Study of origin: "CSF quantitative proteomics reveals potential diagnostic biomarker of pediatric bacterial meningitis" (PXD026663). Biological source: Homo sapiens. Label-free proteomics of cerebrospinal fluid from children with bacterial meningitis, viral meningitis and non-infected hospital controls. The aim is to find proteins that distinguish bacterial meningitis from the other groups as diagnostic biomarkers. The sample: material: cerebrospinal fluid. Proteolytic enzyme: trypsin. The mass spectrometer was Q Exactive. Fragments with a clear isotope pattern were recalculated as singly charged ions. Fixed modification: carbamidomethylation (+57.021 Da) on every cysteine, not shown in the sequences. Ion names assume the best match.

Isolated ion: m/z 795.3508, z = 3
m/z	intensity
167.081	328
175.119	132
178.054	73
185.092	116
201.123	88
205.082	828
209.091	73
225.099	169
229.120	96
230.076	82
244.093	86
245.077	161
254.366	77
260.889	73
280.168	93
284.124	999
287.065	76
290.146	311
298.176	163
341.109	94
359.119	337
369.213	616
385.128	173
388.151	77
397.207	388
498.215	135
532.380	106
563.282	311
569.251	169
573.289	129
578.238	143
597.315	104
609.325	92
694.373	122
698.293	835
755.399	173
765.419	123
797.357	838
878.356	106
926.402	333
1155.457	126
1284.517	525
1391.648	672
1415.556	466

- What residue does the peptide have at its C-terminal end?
  D = aspartate.

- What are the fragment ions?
  167.081,internal PS-H2O
185.092,internal PS
201.123,internal SL
205.082,y2
225.099,b2
229.120,internal EV
230.076,internal ND
244.093,internal EN
245.077,internal DE
280.168,internal LPS-H2O
284.124,internal PAD
298.176,internal LPS
341.109,internal END-H2O
359.119,internal END
369.213,internal PSLA
385.128,b3
397.207,internal PADL
498.215,b4
569.251,b5
573.289,y6
578.238,b10++
698.293,b6
797.357,b7
926.402,b8
1155.457,b10
1284.517,b11
1415.556,b12

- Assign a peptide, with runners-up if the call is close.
  SHCIAEVENDEMPADLPSLAAD, secure

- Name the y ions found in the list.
  y2 and y6.